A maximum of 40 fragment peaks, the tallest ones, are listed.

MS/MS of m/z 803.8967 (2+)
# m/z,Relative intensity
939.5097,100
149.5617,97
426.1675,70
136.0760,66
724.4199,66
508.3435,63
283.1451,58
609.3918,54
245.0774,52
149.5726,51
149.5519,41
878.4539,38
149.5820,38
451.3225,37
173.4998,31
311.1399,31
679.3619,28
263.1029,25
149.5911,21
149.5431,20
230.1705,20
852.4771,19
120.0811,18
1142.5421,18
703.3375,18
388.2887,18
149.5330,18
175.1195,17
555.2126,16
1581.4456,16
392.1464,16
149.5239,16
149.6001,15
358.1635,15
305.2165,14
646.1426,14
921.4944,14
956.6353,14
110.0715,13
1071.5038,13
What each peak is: y1 451.3225; y2 508.3435; y3 609.3918; y4 724.4199; y5 852.4771; y6 939.5097; b2 311.1399; b3 426.1675; b4 555.2126; y6-H2O 921.4944; a2 283.1451; DE internal 245.0774; FD internal 263.1029; DEI internal 358.1635; FDE internal 392.1464; immonium F 120.0811; immonium Y 136.0760; whole tag 305.2165
Match: YFDEISQDTGK[TMTpro]
Conf.: almost certain
Mass error: -3.6 ppm | Matched intensity: 56% | Backbone bonds with an ion: 9 of 10 | Organism: Mus musculus | Precursor neutral mass: 1605.779 Da | Stretches of unproven order: Y1-F2

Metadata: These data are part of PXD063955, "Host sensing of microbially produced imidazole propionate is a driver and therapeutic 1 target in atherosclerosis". Taxon: Mus musculus. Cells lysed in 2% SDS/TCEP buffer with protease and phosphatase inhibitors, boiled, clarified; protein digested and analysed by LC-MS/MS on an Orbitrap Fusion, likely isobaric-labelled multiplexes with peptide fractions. Digestion enzyme: trypsin. Instrument: Orbitrap Fusion (fragmentation by HCD).